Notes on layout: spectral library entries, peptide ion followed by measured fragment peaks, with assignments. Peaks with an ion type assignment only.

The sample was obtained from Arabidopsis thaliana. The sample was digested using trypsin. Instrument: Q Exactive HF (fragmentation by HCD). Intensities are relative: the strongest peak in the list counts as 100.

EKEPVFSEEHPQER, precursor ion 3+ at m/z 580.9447
mass=529.273, height=100 "y4"
mass=677.824, height=94 "y11^2"
mass=240.134, height=92 "b2-18"
mass=369.176, height=51 "b3-18"
mass=387.188, height=51 "b3"
mass=169.134, height=37 "PV-28 internal"
mass=733.340, height=31 "y12-18^2"
mass=1011.438, height=30 "y8"
mass=1158.513, height=30 "y9"
mass=666.328, height=30 "y5"
mass=197.128, height=28 "PV internal"
mass=506.231, height=20 "y8^2"
mass=175.119, height=19 "y1"
mass=110.072, height=18 "imm(H)"
mass=575.273, height=15 "prec-17^3"
mass=258.144, height=14 "b2"
mass=120.081, height=14 "imm(F)"
mass=629.299, height=13 "y10^2"
mass=924.418, height=12 "y7"
mass=574.943, height=12 "prec-18^3"
mass=795.376, height=12 "y6"
mass=742.342, height=10 "y12^2"
mass=344.198, height=6 "PVF internal"
mass=565.297, height=6 "b5-18"
mass=265.142, height=5 "y4^2"
mass=452.219, height=5 "y11^3"
mass=333.668, height=5 "y5^2"
Match confidence: very strong, 99%

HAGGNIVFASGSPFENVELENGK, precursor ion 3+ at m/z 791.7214
mass=649.342, height=100 "b7"
mass=120.081, height=90 "imm(F)"
mass=1275.622, height=70 "y11"
mass=550.273, height=67 "b6"
mass=398.708, height=51 "b8^2"
mass=638.317, height=49 "y11^2"
mass=796.410, height=42 "b8"
mass=244.093, height=41 "EN internal"
mass=689.346, height=37 "y6"
mass=1098.534, height=35 "b12"
mass=434.229, height=33 "b9^2"
mass=325.175, height=33 "b7^2"
mass=867.448, height=32 "b9"
mass=318.178, height=30 "y3"
mass=902.460, height=24 "y8"
mass=447.220, height=23 "y4"
mass=560.305, height=22 "y5"
mass=1080.533, height=19 "b12-18"
mass=1031.501, height=19 "y9"
mass=147.113, height=16 "y1"
mass=374.170, height=16 "PFE internal"
mass=1178.567, height=16 "y10"
mass=129.103, height=15 "y1-18"
Match confidence: very strong, 99%

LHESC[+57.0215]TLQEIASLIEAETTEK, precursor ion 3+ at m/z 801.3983
mass=920.458, height=100 "y8"
mass=807.373, height=73 "y7"
mass=1098.490, height=66 "b9"
mass=1120.572, height=52 "y10"
mass=549.749, height=50 "b9^2"
mass=1191.611, height=48 "y11"
mass=678.331, height=44 "y6"
mass=258.108, height=37 "QE internal"
mass=841.388, height=29 "b7"
mass=607.295, height=24 "y5"
mass=478.250, height=24 "y4"
mass=969.444, height=22 "b8"
mass=728.300, height=18 "b6"
mass=377.203, height=17 "y3"
mass=676.320, height=17 "b12-18^2"
mass=1033.543, height=15 "y9"
mass=215.140, height=14 "TL internal"
mass=485.230, height=13 "b8^2"
mass=201.123, height=12 "SL internal"
mass=101.071, height=12 "imm(Q)"
mass=606.290, height=11 "b10^2"
mass=243.133, height=11 "EI internal"
mass=242.150, height=11 "LQ internal"
mass=147.113, height=11 "y1"
mass=1211.579, height=11 "b10"
mass=251.150, height=11 "b2"
mass=412.192, height=11 "b7-18^2"
mass=371.191, height=10 "LQE internal"
mass=129.102, height=10 "y1-18"
mass=1351.631, height=9 "b12-18"
mass=823.378, height=9 "b7-18"
mass=1173.591, height=9 "y11-18"
mass=380.193, height=8 "b3"
mass=1282.603, height=8 "b11"
Match confidence: very strong, 99%